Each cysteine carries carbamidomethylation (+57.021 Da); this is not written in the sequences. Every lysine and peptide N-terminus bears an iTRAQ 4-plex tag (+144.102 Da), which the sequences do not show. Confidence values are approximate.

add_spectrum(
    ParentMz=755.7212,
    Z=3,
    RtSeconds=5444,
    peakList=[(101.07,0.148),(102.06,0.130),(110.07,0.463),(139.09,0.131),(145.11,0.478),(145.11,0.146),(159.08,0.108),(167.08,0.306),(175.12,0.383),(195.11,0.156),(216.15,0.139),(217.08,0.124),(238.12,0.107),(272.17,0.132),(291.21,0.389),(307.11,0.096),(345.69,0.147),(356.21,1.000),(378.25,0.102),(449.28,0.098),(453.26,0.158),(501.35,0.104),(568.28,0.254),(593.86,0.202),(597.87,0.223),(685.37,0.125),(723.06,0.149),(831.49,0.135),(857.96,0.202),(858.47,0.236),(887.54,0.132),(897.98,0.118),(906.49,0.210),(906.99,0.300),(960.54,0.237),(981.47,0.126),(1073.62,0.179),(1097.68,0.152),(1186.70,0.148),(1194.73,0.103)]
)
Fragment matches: 356.21 [b3-H3PO4], 145.11 [intact tag], 175.12 [y1], 906.99 [y15 2+ 13C], 960.54 [y6], 858.47 [y14 2+ 13C], 906.49 [y15 2+], 857.96 [y14 2+], 593.86 [y8 2+], 1073.62 [y7], 453.26 [b4-H3PO4], 195.11 [int. PP], 723.06 [p-H3PO4 3+], 1186.70 [y8], 101.07 [Imm-Q], 216.15 [b1], 831.49 [y5], 102.06 [Imm-E], 981.47 [b10-H3PO4], 897.98 [y15-NH3 2+], 159.08 [int. AS]
Shortlist:
1. AAS[Phospho]PPASASDLIEQQQKR - highly likely, 90%
Mods: phosphorylation on S3 | Elemental formula: C87[13C]6H158N27[15N]2O34P | Theoretical neutral mass: 2264.1406 Da | Matched intensity: 60% | Precursor neutral mass: 2264.142 Da | Order not fixed by the main ion series: A2-S3, P5-D10, Q14-K17

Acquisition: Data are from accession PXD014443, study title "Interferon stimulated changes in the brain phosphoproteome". The biological material was derived from Mus musculus. Proteins were subjected to digestion with trypsin. Spectra were acquired on Q Exactive.